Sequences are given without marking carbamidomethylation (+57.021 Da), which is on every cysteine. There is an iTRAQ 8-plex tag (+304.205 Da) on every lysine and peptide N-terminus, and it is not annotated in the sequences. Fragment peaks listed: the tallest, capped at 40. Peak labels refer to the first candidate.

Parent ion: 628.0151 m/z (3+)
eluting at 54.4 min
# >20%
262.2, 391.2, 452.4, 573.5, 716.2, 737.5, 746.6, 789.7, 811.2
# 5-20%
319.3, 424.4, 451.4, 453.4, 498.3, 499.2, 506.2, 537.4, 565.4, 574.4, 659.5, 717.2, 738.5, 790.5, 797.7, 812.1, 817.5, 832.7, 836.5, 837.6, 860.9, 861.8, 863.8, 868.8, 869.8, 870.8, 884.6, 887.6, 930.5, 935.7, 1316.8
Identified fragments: {"y2 +SR": 262.2, "y3 +E": 391.2, "y4 +D": 506.2, "y10(2+)": 573.5, "y12(2+) +GD": 659.5, "y13(2+) +L": 716.2, "b1 +F": 452.4, "b2 +L": 565.4, "b4 +GD": 737.5, "b5 +V": 836.5, "b6 +V": 935.7, "b11(2+)": 746.6, "b12(2+) +E": 811.2, "y7-17": 817.5, "y8-17": 930.5, "a1": 424.4, "a2": 537.4, "b1 13C": 453.4, "b4 13C": 738.5, "b5 13C": 837.6}
Rank 1: FLGDVVLTARDESR
Probability: 99%
Formula: C75[13C]7H136N23[15N]O26; Monoisotopic mass: 1881.0263 Da; Error: -1.5 ppm; Share of listed intensity explained: 61%; Backbone bonds with an ion: 8 of 13; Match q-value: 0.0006; Residues whose order the peaks leave open: G3-D4, L7-R10, S13-R14

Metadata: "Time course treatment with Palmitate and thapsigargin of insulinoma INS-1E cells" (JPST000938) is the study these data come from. The sample was prepared from Rattus rattus. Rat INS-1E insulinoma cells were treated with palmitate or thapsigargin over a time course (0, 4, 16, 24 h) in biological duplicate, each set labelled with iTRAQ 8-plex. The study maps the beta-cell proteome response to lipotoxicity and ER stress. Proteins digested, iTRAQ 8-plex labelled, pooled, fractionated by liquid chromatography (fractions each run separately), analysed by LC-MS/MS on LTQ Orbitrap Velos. The sample: material: INS-1E insulinoma cells; strain: INS-1E. Peptides were generated by digestion with trypsin. Fragmentation was carried out by CID, with LTQ Orbitrap Velos as the instrument. Low-resolution MS/MS; allow 0.5 m/z on fragment masses.